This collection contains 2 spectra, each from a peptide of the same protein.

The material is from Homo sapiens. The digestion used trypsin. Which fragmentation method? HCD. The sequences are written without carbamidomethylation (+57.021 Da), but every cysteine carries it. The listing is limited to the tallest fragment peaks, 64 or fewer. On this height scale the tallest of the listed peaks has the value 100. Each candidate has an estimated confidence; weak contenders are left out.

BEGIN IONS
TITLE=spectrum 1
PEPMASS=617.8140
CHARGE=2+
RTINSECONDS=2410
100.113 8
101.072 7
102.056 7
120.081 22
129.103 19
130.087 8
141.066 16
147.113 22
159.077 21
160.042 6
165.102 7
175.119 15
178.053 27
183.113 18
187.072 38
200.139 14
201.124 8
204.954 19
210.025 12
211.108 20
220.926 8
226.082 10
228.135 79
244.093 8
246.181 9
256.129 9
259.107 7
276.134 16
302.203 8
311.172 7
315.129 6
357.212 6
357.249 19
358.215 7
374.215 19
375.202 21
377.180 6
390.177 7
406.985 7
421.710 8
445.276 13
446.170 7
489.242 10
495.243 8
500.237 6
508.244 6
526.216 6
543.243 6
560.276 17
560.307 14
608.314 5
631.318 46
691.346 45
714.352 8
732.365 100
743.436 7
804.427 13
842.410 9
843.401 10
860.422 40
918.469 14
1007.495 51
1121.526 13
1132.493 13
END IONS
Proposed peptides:
  INFQTAADQAR 99%
Interpreted peaks: imm Q (101.072), imm F (120.081), internal AD-28 (159.077), y1 (175.119), internal AD (187.072), a2 (200.139), b2-17 (211.108), b2 (228.135), internal DQ (244.093), internal FQ (276.134), internal ADQ (315.129), y3 (374.215), b3 (375.202), internal FQT (377.180), internal NFQ (390.177), y8-18(2+) (421.710), y4 (489.242), y9-18(2+) (495.243), y5 (560.276), y6 (631.318), y7-18 (714.352), y7 (732.365), y8-18 (842.410), b8-18 (843.401), y8 (860.422), y9 (1007.495), y10 (1121.526)

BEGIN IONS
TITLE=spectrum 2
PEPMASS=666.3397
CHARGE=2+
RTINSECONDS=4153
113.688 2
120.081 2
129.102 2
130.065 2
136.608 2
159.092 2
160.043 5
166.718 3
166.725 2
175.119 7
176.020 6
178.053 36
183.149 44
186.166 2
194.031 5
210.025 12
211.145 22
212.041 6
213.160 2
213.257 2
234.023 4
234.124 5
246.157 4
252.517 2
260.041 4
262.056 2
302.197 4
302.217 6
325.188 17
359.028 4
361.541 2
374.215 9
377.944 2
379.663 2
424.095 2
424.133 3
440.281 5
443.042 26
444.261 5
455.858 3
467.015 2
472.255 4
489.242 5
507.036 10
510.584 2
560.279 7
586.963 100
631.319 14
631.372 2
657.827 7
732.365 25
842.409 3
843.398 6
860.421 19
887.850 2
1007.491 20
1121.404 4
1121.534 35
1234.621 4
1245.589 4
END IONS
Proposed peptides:
  PINFQTAADQAR 99%
Interpreted peaks: imm F (120.081), y1 (175.119), a2 (183.149), b2 (211.145), y2 (246.157), b3 (325.188), y3 (374.215), a4 (444.261), b4 (472.255), y4 (489.242), y5 (560.279), y6 (631.319), p-17(2+) (657.827), y7 (732.365), y8-18 (842.409), y8-17 (843.398), y8 (860.421), y9 (1007.491), y10 (1121.534), y11 (1234.621)

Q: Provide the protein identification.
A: Ovalbumin (SERPINB14, P01012, Gallus gallus).

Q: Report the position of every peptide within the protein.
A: PINFQTAADQAR (132-143), INFQTAADQAR (133-143).

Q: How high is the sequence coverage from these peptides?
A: Sequence coverage is 3% (12 of 386 residues).